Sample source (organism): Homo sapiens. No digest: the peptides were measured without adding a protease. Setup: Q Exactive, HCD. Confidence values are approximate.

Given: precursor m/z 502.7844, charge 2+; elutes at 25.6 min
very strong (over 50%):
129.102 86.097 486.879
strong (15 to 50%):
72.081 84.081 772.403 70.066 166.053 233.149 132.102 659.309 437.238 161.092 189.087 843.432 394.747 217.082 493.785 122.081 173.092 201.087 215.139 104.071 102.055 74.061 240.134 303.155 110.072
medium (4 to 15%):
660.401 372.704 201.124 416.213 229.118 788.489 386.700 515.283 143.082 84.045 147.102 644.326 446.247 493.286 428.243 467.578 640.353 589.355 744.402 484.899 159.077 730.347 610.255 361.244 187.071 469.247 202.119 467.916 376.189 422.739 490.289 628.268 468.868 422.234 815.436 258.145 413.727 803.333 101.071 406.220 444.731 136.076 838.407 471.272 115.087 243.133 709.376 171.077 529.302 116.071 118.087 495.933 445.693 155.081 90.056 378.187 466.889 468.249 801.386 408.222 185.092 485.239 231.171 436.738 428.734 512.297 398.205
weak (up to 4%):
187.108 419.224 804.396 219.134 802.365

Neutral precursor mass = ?
1003.554 Da; that is (m/z − 1.00728) times 2.

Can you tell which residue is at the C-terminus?
Leucine or isoleucine, written L/I.

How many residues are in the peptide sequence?
Residue count: 9.

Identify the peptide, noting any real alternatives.
SEKAVEKTL (99%)

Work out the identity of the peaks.
V immonium = 72.081, T immonium = 74.061, E-18 immonium = 84.045, K-17 immonium = 84.081, L/I immonium = 86.097, E immonium = 102.055, y1 = 132.102, a2 = 189.087, y2-18 = 215.139, b2 = 217.082, y2 = 233.149, b5^2 = 258.145, y3 = 361.244, y7^2 = 394.747, b4-18 = 398.205, b4 = 416.213, b8^2 = 437.238, y4 = 490.289, b5 = 515.283, y5 = 589.355, b6 = 644.326, y7 = 788.489